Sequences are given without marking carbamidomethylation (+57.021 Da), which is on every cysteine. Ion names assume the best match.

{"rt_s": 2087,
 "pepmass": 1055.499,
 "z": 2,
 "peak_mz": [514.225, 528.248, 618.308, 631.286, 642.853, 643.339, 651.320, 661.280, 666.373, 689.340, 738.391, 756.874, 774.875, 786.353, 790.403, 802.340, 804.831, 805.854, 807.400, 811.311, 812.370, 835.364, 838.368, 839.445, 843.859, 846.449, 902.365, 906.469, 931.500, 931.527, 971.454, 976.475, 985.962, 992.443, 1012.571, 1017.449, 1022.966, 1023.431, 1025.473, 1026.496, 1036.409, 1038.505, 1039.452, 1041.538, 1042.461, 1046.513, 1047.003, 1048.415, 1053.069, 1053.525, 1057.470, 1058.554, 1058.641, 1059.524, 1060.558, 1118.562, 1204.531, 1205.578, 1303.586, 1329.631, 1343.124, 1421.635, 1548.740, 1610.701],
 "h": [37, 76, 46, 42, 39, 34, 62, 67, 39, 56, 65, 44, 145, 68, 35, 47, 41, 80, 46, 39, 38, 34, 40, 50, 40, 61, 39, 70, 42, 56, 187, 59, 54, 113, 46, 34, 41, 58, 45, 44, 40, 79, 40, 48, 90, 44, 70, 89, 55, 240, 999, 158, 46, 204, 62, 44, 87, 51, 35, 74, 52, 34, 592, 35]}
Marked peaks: 651.320: y(6), 992.443: y(9) +PDE, 1204.531: y(11) +PD, 1303.586: y(12) +V, 971.454: y(18)^2, 807.400: b(8), 906.469: b(9) +V, 1118.562: b(11) +PD
Candidate: APHGTTLEVPDPDEAGGYQR
ID confidence: 0.90
Explained intensity: 12%; Bonds covered: 5 of 19; Neutral mass: 2108.983 Da; Residues whose order the peaks leave open: A1-P2, H3-E8, P10-D11, P12-E14, A15-R20

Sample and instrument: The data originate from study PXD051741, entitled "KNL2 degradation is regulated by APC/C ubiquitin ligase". The sample comes from Arabidopsis thaliana. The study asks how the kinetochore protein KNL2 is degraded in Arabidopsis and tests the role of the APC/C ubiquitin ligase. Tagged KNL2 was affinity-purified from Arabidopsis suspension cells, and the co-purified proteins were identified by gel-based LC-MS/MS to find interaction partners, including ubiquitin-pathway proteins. Experimental condition: extract: IgG bead affinity purification, in-gel tryptic digest. The proteins underwent trypsin digestion. The measurements were made on maXis.